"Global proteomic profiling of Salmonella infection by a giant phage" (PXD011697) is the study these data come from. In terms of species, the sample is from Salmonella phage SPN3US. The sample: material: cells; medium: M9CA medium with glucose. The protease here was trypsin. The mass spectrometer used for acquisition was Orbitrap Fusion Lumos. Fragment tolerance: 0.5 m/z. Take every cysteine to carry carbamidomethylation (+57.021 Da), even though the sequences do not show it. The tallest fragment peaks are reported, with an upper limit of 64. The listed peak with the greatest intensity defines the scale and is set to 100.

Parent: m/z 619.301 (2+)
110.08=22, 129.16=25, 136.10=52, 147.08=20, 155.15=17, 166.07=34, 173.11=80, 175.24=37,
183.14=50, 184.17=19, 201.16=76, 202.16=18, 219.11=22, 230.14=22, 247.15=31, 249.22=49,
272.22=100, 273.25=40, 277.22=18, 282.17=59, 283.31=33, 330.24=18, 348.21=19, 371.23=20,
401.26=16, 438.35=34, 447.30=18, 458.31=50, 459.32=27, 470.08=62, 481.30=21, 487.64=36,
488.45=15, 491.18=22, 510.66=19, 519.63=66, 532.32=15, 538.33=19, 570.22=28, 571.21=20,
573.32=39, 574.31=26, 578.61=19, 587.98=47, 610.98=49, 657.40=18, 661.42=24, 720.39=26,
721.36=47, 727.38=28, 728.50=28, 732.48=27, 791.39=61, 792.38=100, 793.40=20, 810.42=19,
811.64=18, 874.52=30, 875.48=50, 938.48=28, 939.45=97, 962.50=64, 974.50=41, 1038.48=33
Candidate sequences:
- VTVM(ox)AM(ox)DSVPR, firm
Elemental formula: C50H88N14O18S2
Monoisotopic mass: 1236.5842 Da
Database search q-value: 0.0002
Precursor neutral mass: 1236.587 Da
Residues the ladder does not order: V1-T2, V9-P10
Marked peaks:
a2 173.11
y1 175.24
b2-H2O 183.14
b2 201.16
y2 or a3 272.22
b3-H2O 282.17
y3 371.23
b4 447.30
y4 458.31
y5 573.32
y6 720.39
y7 791.39
y8 938.48